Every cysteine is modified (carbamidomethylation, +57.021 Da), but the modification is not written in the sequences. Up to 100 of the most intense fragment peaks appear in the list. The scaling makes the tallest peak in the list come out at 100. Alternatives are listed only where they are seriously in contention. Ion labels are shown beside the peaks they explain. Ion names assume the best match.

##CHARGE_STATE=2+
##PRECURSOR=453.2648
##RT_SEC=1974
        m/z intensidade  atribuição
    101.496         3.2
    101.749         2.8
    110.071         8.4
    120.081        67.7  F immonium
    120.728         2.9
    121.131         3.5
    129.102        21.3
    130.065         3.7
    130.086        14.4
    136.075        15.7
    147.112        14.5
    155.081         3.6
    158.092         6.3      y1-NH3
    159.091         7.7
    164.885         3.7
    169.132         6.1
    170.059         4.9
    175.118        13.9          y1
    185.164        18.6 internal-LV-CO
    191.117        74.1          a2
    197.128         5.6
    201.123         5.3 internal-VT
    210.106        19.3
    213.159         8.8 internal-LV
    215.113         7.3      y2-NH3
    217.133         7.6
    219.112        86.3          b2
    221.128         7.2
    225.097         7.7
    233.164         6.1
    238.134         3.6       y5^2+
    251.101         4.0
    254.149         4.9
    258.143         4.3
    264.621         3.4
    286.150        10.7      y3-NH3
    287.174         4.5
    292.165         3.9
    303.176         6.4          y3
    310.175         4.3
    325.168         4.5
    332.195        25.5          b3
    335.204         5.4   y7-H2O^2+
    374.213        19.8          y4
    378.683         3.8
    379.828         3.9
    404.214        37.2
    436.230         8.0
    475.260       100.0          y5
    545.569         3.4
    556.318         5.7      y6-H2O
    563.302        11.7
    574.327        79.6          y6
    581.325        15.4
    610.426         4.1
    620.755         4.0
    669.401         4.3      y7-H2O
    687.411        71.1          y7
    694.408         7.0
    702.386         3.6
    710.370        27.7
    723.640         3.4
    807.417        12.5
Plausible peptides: {"AFLVTAAGR": "99%"}
Cleavages seen: 6 of 8; Protein: Adenylyl cyclase-associated protein 1-like isoform X1 (LOC116295482, A0A6P8HUW0); Stretches of unproven order: A1-F2, A7-G8

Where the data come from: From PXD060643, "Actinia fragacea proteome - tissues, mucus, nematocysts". Origin (species): Actinia fragacea. Sample conditions: extract: SDT buffer protein extract, trypsin digest. The sample was digested using trypsin. The peptides were measured on Q Exactive HF.